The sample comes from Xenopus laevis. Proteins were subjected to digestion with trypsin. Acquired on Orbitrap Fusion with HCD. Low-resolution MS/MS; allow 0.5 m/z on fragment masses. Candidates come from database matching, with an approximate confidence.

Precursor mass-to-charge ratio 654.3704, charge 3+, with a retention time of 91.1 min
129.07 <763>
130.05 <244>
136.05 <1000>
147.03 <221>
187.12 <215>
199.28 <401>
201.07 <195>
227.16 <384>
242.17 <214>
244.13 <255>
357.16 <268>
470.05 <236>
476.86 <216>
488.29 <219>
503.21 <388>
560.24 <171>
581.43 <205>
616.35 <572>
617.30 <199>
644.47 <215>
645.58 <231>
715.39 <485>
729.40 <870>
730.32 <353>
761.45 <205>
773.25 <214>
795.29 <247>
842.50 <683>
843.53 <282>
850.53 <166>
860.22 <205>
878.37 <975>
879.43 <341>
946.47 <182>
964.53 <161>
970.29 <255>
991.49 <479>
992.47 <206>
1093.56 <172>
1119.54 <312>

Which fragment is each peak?
y1 +K	147.03
y4 +DQI	503.21
y5 +I	616.35
y6 +L	729.40
y7 +I	842.50
y15²⁺	860.22
b2 +KL	242.17
b7	715.39
b8 +Y	878.37
b9 +L	991.49
b10 +Q	1119.54
b10²⁺	560.24
y1-H2O	129.07
y8-H2O²⁺	476.86
imm(Y)	136.05
y5 M+1	617.30
y6 M+1	730.32
y7 M+1	843.53
b8 M+1	879.43
b9 M+1	992.47

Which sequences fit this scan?
KLAESDAYLQILIDQIK
Confidence: confident, 99%

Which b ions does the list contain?
b2, b7, b8, b9 and b10.

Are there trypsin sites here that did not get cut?
Yes, 1: after K1.